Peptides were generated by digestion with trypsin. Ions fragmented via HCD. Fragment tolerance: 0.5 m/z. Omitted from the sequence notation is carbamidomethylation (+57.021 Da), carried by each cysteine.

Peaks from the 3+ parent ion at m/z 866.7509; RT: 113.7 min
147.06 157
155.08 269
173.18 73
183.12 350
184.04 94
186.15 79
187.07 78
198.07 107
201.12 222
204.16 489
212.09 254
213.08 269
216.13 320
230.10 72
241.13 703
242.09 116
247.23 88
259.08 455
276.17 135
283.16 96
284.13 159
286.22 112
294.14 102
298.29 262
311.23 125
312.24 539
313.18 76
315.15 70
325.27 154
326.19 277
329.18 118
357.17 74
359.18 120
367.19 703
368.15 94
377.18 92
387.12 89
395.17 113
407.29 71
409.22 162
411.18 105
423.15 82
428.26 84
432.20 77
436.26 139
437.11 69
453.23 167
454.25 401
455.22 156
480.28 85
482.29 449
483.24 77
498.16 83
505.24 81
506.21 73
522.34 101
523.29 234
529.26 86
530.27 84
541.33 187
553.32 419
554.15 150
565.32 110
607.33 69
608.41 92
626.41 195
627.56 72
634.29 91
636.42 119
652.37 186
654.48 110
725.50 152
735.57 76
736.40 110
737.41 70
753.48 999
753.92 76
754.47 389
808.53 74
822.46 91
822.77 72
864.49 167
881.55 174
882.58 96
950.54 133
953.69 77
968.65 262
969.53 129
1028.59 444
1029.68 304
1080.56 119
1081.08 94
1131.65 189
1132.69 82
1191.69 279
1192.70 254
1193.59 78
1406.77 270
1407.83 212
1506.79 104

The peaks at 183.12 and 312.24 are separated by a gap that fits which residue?
With a residue mass of 129.04, glutamate (E) matches the gap of 129.12.

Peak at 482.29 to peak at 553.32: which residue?
The observed gap, 71.03, agrees with the residue mass of alanine (A), 71.04.

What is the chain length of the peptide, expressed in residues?
23 residues in total.

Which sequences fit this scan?
(-17.03)-QAEEPNLQSLVSQYFQTVADYGK
Certainty: very high
Alternatives: nothing close

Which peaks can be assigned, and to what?
| m/z | ion |
|---|---|
| 147.06 | y1 |
| 155.08 | a2 |
| 183.12 | b2 |
| 186.15 | y2-H2O |
| 204.16 | y2 |
| 284.13 | a3 |
| 294.14 | b3-H2O |
| 312.24 | b3 |
| 367.19 | y3 |
| 368.15 | y3 M+1 |
| 423.15 | b4-H2O |
| 482.29 | y4 |
| 483.24 | y4 M+1 |
| 553.32 | y5 |
| 554.15 | y5 M+1 |
| 634.29 | b6-H2O |
| 652.37 | y6 or b6 |
| 735.57 | y7-H2O |
| 736.40 | y7-NH3 |
| 753.48 | y7 |
| 864.49 | y8-NH3 |
| 881.55 | y8 |
| 882.58 | y8 M+1 |
| 1028.59 | y9 |
| 1029.68 | y9 M+1 |
| 1191.69 | y10 |
| 1406.77 | y12 |

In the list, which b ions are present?
b2 and b3.

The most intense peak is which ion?
It is y7 at m/z 753.48: the last 7 residues (TVADYGK), charge 1+.

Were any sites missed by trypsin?
Count: 0.